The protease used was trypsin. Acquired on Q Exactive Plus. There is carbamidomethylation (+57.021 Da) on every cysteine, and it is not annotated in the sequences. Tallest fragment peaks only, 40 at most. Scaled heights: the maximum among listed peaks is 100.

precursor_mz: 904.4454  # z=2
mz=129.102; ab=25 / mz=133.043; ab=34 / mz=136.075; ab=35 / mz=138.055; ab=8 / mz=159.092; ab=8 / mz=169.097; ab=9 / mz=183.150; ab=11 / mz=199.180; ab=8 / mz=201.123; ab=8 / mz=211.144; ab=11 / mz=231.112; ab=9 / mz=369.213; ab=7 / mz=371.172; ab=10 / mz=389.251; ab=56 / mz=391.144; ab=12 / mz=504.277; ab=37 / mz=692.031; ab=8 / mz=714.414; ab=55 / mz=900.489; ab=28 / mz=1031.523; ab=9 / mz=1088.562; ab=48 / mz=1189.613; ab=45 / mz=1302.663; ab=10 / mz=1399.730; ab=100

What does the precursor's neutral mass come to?
Evaluating 2 × (m/z − 1.00728) gives 1806.876 Da.

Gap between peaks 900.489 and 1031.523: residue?
Delta = 131.034; match: methionine (M) (residue mass 131.040).

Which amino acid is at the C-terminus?
Arginine, written R.

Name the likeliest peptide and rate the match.
FTCPLTGMWPIN(+0.98)TLR - 99%

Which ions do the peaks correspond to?
y12 at 1399.730; y3 at 389.251; y6 at 714.414; y9 at 1088.562; y10 at 1189.613; y4 at 504.277; immonium C(cam) at 133.043; y7 at 900.489; b3-H2O at 391.144; PL internal at 211.144; PL-CO internal at 183.150; CPL internal at 371.172; y11 at 1302.663; b2-H2O at 231.112; y8 at 1031.523; immonium W at 159.092; PLTG internal at 369.213